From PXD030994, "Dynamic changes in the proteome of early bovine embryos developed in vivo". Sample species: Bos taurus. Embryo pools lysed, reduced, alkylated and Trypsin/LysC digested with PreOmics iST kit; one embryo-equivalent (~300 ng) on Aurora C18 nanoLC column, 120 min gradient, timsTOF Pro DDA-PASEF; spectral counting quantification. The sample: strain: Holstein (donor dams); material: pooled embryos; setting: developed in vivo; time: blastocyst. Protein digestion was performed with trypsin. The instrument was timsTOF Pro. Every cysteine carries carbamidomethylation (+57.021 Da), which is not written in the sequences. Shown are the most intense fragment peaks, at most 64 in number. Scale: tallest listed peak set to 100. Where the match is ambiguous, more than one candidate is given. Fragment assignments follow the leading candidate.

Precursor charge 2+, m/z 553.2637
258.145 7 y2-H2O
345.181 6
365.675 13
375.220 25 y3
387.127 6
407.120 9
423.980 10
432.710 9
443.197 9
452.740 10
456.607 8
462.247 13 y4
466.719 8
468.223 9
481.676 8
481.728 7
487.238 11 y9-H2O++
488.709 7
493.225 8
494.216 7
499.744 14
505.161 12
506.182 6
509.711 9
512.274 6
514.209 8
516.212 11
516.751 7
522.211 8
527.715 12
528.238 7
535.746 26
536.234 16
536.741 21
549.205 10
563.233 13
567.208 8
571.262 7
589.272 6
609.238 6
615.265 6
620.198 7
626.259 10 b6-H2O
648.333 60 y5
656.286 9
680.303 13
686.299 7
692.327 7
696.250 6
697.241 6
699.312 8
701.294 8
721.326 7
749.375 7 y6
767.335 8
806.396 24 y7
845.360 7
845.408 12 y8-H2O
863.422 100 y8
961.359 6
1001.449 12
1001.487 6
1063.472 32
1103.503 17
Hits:
  NQGGTWSVEK	0.99
PTMs: none | Precursor mass error: -6.5 ppm | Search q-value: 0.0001 | Protein: Methanethiol oxidase (SELENBP1, Q2KJ32) | Residues: 280-289 | Precursor neutral mass: 1104.513 Da